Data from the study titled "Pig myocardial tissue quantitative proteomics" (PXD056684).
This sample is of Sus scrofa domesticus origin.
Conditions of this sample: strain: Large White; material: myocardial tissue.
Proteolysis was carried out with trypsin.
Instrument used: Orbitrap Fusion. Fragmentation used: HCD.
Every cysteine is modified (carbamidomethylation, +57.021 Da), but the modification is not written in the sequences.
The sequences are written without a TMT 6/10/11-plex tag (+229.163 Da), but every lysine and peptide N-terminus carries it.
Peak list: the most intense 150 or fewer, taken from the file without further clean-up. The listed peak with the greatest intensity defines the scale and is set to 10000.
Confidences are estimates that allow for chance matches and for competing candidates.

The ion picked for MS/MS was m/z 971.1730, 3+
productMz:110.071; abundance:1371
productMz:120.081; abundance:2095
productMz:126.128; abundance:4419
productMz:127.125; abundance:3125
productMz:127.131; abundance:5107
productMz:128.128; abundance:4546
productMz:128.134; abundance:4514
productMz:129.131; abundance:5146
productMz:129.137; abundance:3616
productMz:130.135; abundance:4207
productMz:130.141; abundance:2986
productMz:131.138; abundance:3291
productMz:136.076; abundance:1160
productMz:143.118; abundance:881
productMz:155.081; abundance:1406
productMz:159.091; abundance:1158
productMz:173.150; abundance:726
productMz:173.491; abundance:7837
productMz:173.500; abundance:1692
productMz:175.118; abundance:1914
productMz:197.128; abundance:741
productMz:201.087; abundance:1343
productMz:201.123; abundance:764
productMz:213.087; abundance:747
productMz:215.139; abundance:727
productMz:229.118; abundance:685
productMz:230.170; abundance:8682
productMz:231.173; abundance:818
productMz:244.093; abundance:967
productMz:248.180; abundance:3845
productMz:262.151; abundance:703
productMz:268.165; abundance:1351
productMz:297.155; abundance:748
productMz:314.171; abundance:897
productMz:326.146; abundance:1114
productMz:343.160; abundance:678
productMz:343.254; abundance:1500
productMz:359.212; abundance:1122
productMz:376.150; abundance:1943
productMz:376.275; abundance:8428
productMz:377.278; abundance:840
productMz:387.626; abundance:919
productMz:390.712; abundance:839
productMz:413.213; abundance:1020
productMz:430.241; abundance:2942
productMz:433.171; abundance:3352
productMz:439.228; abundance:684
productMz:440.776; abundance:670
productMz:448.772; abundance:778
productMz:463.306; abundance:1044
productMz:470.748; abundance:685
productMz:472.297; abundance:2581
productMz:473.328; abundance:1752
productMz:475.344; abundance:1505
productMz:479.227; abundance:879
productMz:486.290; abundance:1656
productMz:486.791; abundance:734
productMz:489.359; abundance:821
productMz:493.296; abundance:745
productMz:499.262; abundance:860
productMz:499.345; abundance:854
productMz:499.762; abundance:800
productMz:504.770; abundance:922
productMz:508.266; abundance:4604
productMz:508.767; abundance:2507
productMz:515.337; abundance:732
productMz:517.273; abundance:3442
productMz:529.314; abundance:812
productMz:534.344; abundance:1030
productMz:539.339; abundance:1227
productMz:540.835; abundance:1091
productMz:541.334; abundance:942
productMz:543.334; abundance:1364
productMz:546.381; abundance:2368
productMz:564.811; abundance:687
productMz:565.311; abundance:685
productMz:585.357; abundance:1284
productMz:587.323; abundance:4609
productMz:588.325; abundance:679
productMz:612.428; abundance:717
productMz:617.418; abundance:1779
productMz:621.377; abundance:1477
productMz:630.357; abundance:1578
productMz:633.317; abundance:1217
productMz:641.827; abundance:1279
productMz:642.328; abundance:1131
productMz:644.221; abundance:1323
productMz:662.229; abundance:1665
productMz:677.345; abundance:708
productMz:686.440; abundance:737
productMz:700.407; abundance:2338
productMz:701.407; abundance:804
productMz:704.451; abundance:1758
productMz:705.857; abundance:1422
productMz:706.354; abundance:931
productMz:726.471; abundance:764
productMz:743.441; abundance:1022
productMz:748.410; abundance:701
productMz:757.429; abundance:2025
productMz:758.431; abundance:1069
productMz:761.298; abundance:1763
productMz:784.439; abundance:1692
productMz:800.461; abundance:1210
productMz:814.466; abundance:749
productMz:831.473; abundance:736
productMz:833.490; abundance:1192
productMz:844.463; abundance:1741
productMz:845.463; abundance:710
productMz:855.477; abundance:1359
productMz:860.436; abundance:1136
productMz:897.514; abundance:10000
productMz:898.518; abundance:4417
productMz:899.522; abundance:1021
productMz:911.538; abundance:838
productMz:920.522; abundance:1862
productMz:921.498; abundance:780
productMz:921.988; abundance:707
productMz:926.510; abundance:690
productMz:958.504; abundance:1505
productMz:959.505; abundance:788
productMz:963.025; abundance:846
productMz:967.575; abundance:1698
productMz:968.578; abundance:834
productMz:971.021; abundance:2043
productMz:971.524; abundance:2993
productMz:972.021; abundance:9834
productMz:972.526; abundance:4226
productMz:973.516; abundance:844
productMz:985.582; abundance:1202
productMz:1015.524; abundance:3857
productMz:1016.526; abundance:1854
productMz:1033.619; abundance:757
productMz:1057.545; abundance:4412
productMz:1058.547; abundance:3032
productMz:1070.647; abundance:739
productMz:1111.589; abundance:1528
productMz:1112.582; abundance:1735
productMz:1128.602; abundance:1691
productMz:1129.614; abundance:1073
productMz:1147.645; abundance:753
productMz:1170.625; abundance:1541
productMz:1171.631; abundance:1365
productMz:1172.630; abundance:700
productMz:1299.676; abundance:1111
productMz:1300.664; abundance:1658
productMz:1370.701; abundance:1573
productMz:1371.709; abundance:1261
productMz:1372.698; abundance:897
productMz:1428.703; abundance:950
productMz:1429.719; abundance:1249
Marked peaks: 175.118 y1 +R | 262.151 y2 +S | 430.241 y4 +PA | 517.273 y5 +S | 630.357 y6 +L | 743.441 y7 +L | 800.461 y8 +G | 897.514 y9 +P | 1057.545 y10 +C | 1170.625 y11 +L | 1299.676 y12 +E | 1370.701 y13 +A | 359.212 b1 +E | 472.297 b2 +L | 587.323 b3 +D | 700.407 b4 +L | 757.429 b5 +G | 844.463 b6 +S | 958.504 b7 +N | 1015.524 b8 +G | 1128.602 b9 +L | 1300.664 b11 +GD | 1428.703 b13 +AG | 413.213 y4-17 | 499.262 y5-18 | 641.827 y12-17(2+) | 677.345 y13-17(2+) | 1111.589 b9-17 | 244.093 int. GDA | 268.165 int. PGL | 314.171 int. IAE | 343.160 int. GLGD | 230.170 intact tag | 126.128 reporter | 127.125 reporter | 127.131 reporter | 128.128 reporter | 128.134 reporter | 129.131 reporter | 129.137 reporter | 130.135 reporter | 130.141 reporter | 131.138 reporter | 231.173 intact tag iso1 | 588.325 b3 iso1 | 642.328 y12-17(2+) iso1 | 701.407 b4 iso1 | 758.431 b5 iso1 | 845.463 b6 iso1 | 898.518 y9 iso1 | 899.522 y9 iso2 | 959.505 b7 iso1 | 1016.526 b8 iso1 | 1058.547 y10 iso1 | 1129.614 b9 iso1 | 1171.631 y11 iso1 | 1172.630 y11 iso2 | 1371.709 y13 iso1
Interpretation: ELDLGSNGLGDAGIAELCPGLLSPASR
Assignment confidence: firm
Molecular formula: C121[13C]4H208N33[15N]O43S
Intensity explained: 49%
Bond coverage: 23 of 26
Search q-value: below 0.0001
Observed mass: 2910.497 Da
Stretches of unproven order: G10-D11, A12-G13, P24-A25